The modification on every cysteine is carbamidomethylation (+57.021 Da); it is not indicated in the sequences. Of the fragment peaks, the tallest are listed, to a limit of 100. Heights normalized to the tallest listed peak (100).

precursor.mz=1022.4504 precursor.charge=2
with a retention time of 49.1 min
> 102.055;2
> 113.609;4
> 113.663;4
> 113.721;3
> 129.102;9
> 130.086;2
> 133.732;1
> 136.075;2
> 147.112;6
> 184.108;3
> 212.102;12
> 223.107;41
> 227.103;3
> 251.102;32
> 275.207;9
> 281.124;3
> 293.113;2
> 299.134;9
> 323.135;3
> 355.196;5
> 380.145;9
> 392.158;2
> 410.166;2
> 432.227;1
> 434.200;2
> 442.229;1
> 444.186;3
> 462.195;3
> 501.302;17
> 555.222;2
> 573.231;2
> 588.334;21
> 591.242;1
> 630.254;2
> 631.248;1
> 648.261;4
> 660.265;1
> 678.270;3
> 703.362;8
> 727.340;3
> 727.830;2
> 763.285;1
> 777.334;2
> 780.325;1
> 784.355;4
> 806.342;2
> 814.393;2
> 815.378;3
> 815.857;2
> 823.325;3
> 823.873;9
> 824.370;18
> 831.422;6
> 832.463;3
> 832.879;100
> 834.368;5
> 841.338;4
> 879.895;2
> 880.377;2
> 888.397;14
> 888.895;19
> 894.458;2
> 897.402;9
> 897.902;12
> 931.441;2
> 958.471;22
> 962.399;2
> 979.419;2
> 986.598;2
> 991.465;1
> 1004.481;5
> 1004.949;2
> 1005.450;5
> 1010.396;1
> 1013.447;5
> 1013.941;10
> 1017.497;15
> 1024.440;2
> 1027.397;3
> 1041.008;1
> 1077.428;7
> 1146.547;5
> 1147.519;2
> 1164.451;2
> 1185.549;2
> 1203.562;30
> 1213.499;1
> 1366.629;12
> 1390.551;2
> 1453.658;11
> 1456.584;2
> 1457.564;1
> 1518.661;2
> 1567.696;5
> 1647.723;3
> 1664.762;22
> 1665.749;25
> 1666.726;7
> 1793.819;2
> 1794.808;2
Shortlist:
* SYEPNSYGEWQDSPEKK (99%)
Modified residues: none; Molecular formula: C90H126N22O33; Mass error: +0.2 ppm; Backbone bonds with an ion: 14 of 16
Identified fragments:
147.112  y1
275.207  y2
501.302  y4
588.334  y5
703.362  y6
831.422  y7
1017.497  y8
1146.547  y9
1203.562  y10
1366.629  y11
1453.658  y12
727.340  y12(2+)
1567.696  y13
784.355  y13(2+)
1664.762  y14
832.879  y14(2+)
1793.819  y15
897.402  y15(2+)
251.102  b2
380.145  b3
591.242  b5
678.270  b6
841.338  b7
1027.397  b9
1456.584  b12
129.102  y1-18
130.086  y1-17
814.393  y7-17
1185.549  y10-18
1647.723  y14-17
823.873  y14-18(2+)
824.370  y14-17(2+)
888.397  y15-18(2+)
888.895  y15-17(2+)
573.231  b5-18
660.265  b6-18
823.325  b7-18
223.107  a2
1013.447  prec-18(2+)
1013.941  prec-17(2+)
184.108  internal-PN-28
212.102  internal-PN
227.103  internal-EP
281.124  internal-PNS-18
293.113  internal-YE
299.134  internal-PNS
355.196  internal-PEK
442.229  internal-SPEK
444.186  internal-EWQ
462.195  internal-PNSY
648.261  internal-PNSYGE
102.055  imm. E
136.075  imm. Y
897.902  y15(2+) M+1
1794.808  y15 M+1

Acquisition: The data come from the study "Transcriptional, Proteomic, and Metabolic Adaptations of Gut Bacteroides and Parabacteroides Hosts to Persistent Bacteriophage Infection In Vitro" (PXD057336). The proteins had been digested by trypsin. The instrument in this experiment was Orbitrap Exploris 480; ions were fragmented by HCD.